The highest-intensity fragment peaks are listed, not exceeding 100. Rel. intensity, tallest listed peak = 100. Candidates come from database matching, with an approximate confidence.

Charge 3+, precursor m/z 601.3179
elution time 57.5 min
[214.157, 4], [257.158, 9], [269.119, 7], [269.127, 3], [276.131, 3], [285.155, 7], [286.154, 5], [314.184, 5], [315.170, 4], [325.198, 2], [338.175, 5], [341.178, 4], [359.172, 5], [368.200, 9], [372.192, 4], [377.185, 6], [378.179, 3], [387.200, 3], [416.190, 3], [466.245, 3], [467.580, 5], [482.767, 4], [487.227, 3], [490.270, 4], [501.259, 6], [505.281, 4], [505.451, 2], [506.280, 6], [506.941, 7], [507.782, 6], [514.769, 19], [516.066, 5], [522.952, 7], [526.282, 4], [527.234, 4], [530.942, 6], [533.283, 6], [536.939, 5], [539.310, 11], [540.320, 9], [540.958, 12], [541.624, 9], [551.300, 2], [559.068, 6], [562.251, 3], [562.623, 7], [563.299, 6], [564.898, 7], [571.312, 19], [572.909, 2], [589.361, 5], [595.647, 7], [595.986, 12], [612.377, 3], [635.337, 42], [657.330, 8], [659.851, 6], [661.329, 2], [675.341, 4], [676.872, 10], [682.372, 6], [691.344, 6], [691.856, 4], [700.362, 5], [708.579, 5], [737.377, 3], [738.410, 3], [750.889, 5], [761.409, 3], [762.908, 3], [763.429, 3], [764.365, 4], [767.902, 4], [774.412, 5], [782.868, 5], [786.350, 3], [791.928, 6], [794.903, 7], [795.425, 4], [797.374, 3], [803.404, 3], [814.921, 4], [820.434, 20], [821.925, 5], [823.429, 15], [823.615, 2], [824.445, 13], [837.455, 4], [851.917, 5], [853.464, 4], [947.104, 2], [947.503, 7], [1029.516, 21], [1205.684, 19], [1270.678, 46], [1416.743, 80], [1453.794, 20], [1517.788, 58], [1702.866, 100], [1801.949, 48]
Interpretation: VGGATFQIPM(+15.99)QIRPDR, near certain, 99%
Modifications: oxidation on M10
Formula: C78H128N24O23S
Theoretical neutral mass: 1800.9305 Da
Precursor mass error: +0.8 ppm
Share of listed intensity explained: 46%
Bonds covered: 9 of 15
Neutral mass: 1800.932 Da
Fragment ions:
  1702.87 y15
  1416.74 y11
  1517.79 y12
  635.34 y10++
  1453.79 y12-CH4SO
  514.77 y8++
  571.31 y9++
  823.43 y14++
  595.99 parent-NH3+++ isotope
  539.31 y9-CH4SO++
  257.16 a4
  285.16 b4
  595.65 parent-NH3+++
  700.36 y11-NH3++
  774.41 b8
  750.89 y12-NH3++
  814.92 y14-NH3++
  482.77 y8-CH4SO++
  526.28 y4-NH3
  490.27 internal TFQI
  853.46 b9-H2O
  387.20 y3
  466.25 y7++
  661.33 b7

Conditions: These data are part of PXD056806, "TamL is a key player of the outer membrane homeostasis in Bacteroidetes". The sample was obtained from Flavobacterium johnsoniae. Recorded for this sample: medium: CYE medium. The peptides come from proteins digested with trypsin. MS/MS acquired on timsTOF Pro.